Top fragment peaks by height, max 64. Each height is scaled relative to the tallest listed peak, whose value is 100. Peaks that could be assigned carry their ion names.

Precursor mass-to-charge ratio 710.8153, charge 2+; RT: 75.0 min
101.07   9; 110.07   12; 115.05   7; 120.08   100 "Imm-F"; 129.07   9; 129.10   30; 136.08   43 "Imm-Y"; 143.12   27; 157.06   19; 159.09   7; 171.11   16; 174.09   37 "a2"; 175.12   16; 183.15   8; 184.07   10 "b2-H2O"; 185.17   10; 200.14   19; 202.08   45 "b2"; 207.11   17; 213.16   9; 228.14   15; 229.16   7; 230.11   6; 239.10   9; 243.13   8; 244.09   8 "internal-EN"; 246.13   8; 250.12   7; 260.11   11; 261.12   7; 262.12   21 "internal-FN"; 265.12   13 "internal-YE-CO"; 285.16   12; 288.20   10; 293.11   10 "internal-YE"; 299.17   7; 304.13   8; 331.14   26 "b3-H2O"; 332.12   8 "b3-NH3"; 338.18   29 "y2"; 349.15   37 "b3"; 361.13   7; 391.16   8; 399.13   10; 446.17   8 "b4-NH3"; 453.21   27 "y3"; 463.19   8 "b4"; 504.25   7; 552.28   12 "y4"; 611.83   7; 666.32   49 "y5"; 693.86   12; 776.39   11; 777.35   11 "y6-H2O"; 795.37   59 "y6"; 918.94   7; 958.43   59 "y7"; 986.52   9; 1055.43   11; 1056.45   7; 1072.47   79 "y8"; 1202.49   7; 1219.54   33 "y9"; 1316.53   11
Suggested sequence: NSFNYENVDRY
Chance of being right: 99%
Modified residues: none
Mass error: +7.4 ppm
Explained intensity: 62%
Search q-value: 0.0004
Order not fixed by the main ion series: N1-S2, R10-Y11

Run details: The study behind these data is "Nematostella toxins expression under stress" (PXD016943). This one is from Nematostella vectensis. Sample conditions: material: whole polyps (3 females pooled); strain: North Carolina population; treatment: control (20 °C, normal conditions). The digest was prepared with trypsin. Mass spectrometer Q Exactive, fragmentation HCD.